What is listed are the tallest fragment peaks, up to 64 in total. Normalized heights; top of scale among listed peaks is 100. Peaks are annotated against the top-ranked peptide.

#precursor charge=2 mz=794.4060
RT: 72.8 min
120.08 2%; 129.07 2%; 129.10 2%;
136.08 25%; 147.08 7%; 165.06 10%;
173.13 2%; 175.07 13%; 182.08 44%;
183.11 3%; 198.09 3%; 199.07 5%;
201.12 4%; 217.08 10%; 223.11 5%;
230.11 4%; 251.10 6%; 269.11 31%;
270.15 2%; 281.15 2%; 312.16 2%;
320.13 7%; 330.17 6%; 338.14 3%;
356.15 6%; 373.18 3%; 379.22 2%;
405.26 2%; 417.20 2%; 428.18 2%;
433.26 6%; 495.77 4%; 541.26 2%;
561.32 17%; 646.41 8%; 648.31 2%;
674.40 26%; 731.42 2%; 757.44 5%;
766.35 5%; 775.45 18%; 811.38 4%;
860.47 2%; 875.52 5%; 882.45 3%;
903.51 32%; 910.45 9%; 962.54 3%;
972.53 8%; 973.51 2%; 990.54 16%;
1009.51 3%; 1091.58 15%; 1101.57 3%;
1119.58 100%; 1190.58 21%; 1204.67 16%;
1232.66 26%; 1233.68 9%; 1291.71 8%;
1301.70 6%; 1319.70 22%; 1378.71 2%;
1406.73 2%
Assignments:
mz,ion
136.08,imm. Y
147.08,internal SS-28
173.13,internal LS-28
175.07,internal SS
182.08,y1
183.11,internal LS-18
199.07,internal SE-18
201.12,internal LS
217.08,internal SE
230.11,internal TQ
251.10,y2-18
269.11,y2
312.16,internal SEL-18
330.17,internal SEL
338.14,y3-18
356.15,y3
379.22,b6-18(2+)
405.26,a3
433.26,b3
495.77,b8(2+)
561.32,b4
646.41,a5
674.40,b5
757.44,b6-18
775.45,b6
875.52,a7
903.51,b7
962.54,a8
972.53,b8-18
973.51,b8-17
990.54,b8
1091.58,a9
1101.57,b9-18
1119.58,b9
1204.67,a10
1232.66,b10
1291.71,a11
1301.70,b11-18
1319.70,b11
1406.73,b12
Candidates: {"RYLQLTQSELSSY": 0.99}
Modified residues: none; Calculated mass: 1586.7940 Da; Intensity explained: 83%; Protein's organism: Homo sapiens; Neutral mass: 1586.797 Da

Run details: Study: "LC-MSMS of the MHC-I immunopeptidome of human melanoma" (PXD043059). Organism(s): Homo sapiens. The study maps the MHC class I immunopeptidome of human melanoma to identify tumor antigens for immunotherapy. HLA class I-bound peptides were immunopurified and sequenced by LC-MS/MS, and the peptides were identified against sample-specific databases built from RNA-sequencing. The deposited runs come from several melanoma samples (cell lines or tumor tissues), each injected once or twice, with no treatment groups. Experimental condition: extract: MHC class I immunoprecipitated peptides. Which protease was used? None; the peptides were measured undigested. The instrument was orbitrap.